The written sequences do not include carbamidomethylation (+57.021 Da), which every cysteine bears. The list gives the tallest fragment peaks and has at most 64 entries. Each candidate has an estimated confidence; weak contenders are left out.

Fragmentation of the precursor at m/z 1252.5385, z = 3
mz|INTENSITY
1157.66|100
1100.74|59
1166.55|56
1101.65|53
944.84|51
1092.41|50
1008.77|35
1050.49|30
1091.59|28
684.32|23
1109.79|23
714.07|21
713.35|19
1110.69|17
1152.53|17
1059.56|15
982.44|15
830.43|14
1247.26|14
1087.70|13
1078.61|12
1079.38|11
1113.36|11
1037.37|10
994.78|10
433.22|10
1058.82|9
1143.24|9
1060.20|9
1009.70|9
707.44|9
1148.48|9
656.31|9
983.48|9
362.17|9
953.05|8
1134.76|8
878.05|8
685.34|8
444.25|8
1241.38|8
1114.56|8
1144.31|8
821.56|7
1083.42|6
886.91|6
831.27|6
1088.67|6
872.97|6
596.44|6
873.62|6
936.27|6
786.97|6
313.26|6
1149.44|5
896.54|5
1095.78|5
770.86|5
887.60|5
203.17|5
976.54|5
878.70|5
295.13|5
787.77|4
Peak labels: a2 at 203.17, y3 at 362.17, y4 or b4 at 433.22, y5 at 596.44, a6 at 656.31, b6 at 684.32, b6+i at 685.34, y13^2 at 713.35, b13^2 at 786.97, b14^2 at 830.43, b15^2 at 886.91, b8 at 896.54, b16^2 or b25^3 at 944.84, y9 at 982.44, y9+i at 983.48, b17^2 at 1008.77, b18^2 at 1058.82, y20^2 at 1092.41, b19-H2O^2 at 1100.74, b19^2 at 1109.79, y10 at 1113.36, y11 at 1241.38
Proposed sequence: MVDSNHPDYSHECSIDQTTIPSQMGSNQYASQK (confidence 99%)
Formula: C154H235N45O59S3
Calculated mass: 3754.5934 Da
Bonds covered: 14 of 32
Protein: Protein unc-87 (unc-87, P37806)
Protein's organism: Caenorhabditis elegans
Precursor neutral mass: 3754.594 Da

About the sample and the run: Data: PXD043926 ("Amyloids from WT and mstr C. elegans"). Organism(s): Caenorhabditis elegans. The digestion used trypsin. Tandem mass spectra were obtained on Orbitrap Fusion Lumos by means of HCD fragmentation. MS2 resolution: low (0.5 m/z tolerance).